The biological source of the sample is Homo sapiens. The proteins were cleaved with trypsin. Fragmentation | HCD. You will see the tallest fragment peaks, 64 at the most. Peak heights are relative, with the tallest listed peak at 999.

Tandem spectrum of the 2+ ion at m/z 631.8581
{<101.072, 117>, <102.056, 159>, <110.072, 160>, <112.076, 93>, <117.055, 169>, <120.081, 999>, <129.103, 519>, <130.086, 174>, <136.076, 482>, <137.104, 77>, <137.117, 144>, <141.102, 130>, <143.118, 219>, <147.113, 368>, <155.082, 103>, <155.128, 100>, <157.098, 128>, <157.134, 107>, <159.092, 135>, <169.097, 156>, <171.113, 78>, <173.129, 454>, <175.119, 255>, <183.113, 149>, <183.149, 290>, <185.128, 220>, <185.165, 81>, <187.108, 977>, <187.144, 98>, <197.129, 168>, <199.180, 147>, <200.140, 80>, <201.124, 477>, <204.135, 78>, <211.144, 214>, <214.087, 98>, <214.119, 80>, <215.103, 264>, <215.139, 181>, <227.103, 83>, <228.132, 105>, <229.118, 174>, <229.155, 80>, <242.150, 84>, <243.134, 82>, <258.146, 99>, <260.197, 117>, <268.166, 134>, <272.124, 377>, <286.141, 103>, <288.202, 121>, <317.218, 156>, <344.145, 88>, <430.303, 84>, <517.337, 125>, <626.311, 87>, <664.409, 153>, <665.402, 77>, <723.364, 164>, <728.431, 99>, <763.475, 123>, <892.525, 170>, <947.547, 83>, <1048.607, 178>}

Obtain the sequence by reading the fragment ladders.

The neutral mass is 1261.702 Da for the 2+ precursor at m/z 631.8581.

The y-ion series, read from the C-terminus, with a start of 19.018 (water plus a proton):
y1 147.113: +128.095 = K
y2 260.197: +113.084 = L/I
y3 317.218: +57.021 = G
y4 430.303: +113.085 = L/I
y5 517.337: +87.034 = S
y6 664.409: +147.072 = F
y7 763.475: +99.066 = V
y8 892.525: +129.050 = E
y? 1048.607: +156.082 = maybe R, or G + V; order not shown
From the final y ion to the full peptide (MH+): 214.10 = maybe D + V; order not shown

Start at 1.007 (a proton) and follow the b series from the N-terminus:
b2 215.103: +214.096 = maybe D + V; order not shown
b3 272.124: +57.021 = G

The complement of y 892.525 lies 99.07 from b 272.124: V

Reading, N- to C-terminus: [214.096]GVEVFSLGLK (unresolved stretches are given as masses). L is written for L/I.

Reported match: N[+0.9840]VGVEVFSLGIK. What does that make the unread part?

214.096 Da is N[+0.9840]V, whose residues add up to 214.095.
Its calculated mass is 1261.692 Da, and the precursor gives 1261.702.

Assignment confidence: near certain
What each peak is: 147.11 (y1 +K); 260.20 (y2 +I); 317.22 (y3 +G); 430.30 (y4 +L); 517.34 (y5 +S); 664.41 (y6 +F); 763.48 (y7 +V); 892.53 (y8 +E); 1048.61 (y10 +GV); 215.10 (b2 +N[+0.9840]V); 272.12 (b3 +G); 129.10 (y1-H2O); 130.09 (y1-NH3); 187.11 (a2); 258.15 (int. SLG); 286.14 (int. GVE); 102.06 (imm E); 120.08 (imm F)